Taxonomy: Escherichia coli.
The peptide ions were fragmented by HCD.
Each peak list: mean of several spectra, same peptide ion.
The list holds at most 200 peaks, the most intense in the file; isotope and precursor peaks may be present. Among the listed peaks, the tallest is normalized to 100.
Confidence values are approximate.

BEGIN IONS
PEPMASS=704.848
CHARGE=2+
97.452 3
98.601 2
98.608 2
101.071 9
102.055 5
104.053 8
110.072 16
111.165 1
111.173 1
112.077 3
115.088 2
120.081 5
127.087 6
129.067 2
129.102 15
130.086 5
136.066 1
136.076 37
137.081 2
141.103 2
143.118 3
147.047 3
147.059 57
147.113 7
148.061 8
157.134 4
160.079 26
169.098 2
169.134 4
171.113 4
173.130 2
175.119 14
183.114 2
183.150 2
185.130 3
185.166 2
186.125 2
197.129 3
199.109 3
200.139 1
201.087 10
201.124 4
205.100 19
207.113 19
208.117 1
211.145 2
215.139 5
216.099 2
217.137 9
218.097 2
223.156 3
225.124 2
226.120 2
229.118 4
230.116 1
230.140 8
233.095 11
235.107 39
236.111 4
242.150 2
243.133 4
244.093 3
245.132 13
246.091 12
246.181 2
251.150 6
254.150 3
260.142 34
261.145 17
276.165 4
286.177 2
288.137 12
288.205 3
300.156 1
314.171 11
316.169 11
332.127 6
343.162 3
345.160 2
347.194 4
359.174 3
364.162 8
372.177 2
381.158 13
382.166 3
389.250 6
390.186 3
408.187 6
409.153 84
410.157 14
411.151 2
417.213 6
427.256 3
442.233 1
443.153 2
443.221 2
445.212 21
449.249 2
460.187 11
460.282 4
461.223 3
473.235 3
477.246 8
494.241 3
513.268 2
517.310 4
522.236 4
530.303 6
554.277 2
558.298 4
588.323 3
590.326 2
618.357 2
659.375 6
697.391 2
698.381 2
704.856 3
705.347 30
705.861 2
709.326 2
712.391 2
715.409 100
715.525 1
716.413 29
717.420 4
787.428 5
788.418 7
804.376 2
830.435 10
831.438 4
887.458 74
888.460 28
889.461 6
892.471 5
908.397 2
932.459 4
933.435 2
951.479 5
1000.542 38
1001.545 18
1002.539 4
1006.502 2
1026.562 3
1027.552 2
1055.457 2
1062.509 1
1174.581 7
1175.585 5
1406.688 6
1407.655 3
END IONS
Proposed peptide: YAM[+43.0058]IGDPTGALTR (99%)
Modifications: carbamylation on M3
Formula: C60H97N17O20S
Calculated mass: 1407.6816 Da
From protein: Alkyl hydroperoxide reductase C (ahpC, P0AE08)
Protein's organism: Escherichia coli
Fragment assignments:
y1 175.12
y2 276.17
y3 389.25
y5 517.31
y6 618.36
y7 715.41
y8 830.44
y9 887.46
y10 1000.54
y11 1174.58
b2 235.11
b3 409.15
b4 522.24
y7-H2O 697.39
y7-NH3 698.38
a2 207.11
a3 381.16
a4 494.24
parent 2+ 704.86
internal-GA-CO 101.07
internal-GA 129.07
internal-IG-CO 143.12
internal-AL-CO 157.13
internal-IG 171.11
internal-AL 185.13
internal-LT-H2O 197.13
internal-PT 199.11
internal-LT 215.14
internal-AM[+43.0058]-CO 218.10
internal-TGA 230.12
internal-GAL 242.15
internal-AM[+43.0058] 246.09
internal-M[+43.0058]I-CO 260.14
internal-ALT 286.18
internal-M[+43.0058]I 288.14
internal-M[+43.0058]IG 345.16
internal-AM[+43.0058]I 359.17
internal-M[+43.0058]IGD 460.19
imm(M) 104.05
imm(Y) 136.08
imm(Y) isotope 137.08
a2 isotope 208.12
b2 isotope 236.11
a3 isotope 382.17
b3 isotope 410.16
y7 isotope 716.41
y7 2nd isotope 717.42
y8 isotope 831.44
y9 isotope 888.46
y9 2nd isotope 889.46
y10 isotope 1001.55
y10 2nd isotope 1002.54
y11 isotope 1175.59